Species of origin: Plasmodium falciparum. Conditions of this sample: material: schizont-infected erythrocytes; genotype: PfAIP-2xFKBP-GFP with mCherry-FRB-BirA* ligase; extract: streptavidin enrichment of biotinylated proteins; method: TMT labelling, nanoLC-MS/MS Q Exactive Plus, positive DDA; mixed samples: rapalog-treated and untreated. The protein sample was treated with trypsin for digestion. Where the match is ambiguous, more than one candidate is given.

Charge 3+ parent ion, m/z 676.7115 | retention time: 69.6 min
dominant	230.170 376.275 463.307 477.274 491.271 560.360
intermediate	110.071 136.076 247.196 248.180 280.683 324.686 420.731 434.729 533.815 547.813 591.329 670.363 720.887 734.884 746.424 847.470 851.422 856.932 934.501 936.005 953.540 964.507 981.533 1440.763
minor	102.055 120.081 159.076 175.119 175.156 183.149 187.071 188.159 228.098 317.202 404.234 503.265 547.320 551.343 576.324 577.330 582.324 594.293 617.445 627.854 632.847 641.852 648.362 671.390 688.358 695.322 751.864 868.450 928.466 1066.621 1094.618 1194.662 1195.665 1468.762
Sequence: (+229.16)-FRDGYLISTGEPSK(+229.16)
Estimated confidence: 99%
Modified residues: a TMT 6/10/11-plex tag on the N-terminus and a TMT 6/10/11-plex tag on K14
Molecular formula: C86[13C]8H148N20[15N]2O27
Calculated monoisotopic mass: 2027.1093 Da
Error: +1.6 ppm
Matched intensity: 75%
Cleavages seen: 10 of 13
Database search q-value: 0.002
Taxon: Plasmodium falciparum
Observed mass: 2027.113 Da
Order not shown by the fragments: F1-D3, G4-Y5
Assigned peaks:
376.275 y1
463.307 y2
560.360 y3
280.683 y3(2+)
746.424 y5
847.470 y6
934.501 y7
648.362 b3
324.686 b3(2+)
868.450 b5
434.729 b5(2+)
981.533 b6
491.271 b6(2+)
1094.618 b7
547.813 b7(2+)
591.329 b8(2+)
641.852 b9(2+)
670.363 b10(2+)
1468.762 b11
734.884 b11(2+)
671.390 y4-18
688.358 b4-17
851.422 b5-17
964.507 b6-17
582.324 b8-18(2+)
632.847 b9-18(2+)
953.540 a6
1066.621 a7
1440.763 a11
159.076 internal TG
187.071 internal GE
477.274 internal YLIS
102.055 imm(E)
120.081 imm(F)
136.076 imm(Y)
230.170 cleaved tag